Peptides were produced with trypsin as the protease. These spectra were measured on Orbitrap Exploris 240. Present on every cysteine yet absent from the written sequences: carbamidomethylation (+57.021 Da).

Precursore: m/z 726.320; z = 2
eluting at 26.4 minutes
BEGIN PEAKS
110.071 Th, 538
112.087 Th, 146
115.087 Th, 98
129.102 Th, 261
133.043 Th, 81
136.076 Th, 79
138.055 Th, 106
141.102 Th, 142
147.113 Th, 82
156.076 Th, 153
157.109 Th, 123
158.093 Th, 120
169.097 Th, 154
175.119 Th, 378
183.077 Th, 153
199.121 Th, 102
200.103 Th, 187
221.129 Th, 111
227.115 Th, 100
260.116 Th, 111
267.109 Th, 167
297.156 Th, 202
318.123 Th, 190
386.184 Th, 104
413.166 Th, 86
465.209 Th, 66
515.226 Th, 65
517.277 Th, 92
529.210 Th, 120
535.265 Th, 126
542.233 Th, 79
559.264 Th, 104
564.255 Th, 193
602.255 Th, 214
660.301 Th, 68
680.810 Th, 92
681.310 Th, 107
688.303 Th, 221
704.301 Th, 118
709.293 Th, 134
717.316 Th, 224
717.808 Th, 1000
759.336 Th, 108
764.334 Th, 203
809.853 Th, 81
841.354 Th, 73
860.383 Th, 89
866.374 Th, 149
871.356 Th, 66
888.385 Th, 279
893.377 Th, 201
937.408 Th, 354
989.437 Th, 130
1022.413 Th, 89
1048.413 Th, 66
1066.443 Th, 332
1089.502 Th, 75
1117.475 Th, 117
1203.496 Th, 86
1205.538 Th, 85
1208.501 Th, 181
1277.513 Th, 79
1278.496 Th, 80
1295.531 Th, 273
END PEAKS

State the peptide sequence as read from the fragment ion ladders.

The neutral mass of the precursor (m/z 726.320, 2+) is 1450.625 Da.

y ions in order from the C-terminus, measured from water plus a proton (19.018):
y1 175.119: +156.101 = R
y ion 564.255: +389.136 = residues left unassigned
y ion 764.334: +200.079 = a gap (could be A + E, in either order)
y ion 893.377: +129.043 = E
y ion 1022.413: +129.036 = E
y ion 1208.501: +186.088 = W
y ion 1295.531: +87.030 = S
Taking the last y ion from MH+ leaves 156.10 = R

b ladder from the N-terminus, baseline proton = 1.007:
b ion 559.264: +558.257 = residues left unassigned
b ion 688.303: +129.039 = E
b ion 759.336: +71.033 = A
b ion 888.385: +129.049 = E
b ion 989.437: +101.052 = T
b ion 1277.513: +288.076 = a gap (could be C(+57.02) + Q, in either order)
Gap between the last b ion and the whole peptide (MH+, less water): 156.11 = R

These steps get as far as RSWEEAET{288.076}R, leaving the gaps open.

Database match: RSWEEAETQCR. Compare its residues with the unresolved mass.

288.076: QC[Carbamidomethyl], 288.089 by calculation
Total: 1450.626 Da calculated, 1450.625 Da from the precursor.

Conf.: 0.99
Fragment assignments: y1 at 175.119; y4 at 564.255; y6 at 764.334; y7 at 893.377; y8 at 1022.413; y9 at 1208.501; y10 at 1295.531; b4 at 559.264; b5 at 688.303; b6 at 759.336; b7 at 888.385; b8 at 989.437; b9 at 1117.475; b10 at 1277.513; y1-H2O at 157.109; y1-NH3 at 158.093; y2-NH3 at 318.123; y10-NH3 at 1278.496; b2-NH3 at 227.115; b4-NH3 at 542.233; b7-NH3 at 871.356; a7 at 860.383; prec-H2O++ at 717.316; prec-NH3++ at 717.808; imm R-NH3 at 112.087; imm C(cam) at 133.043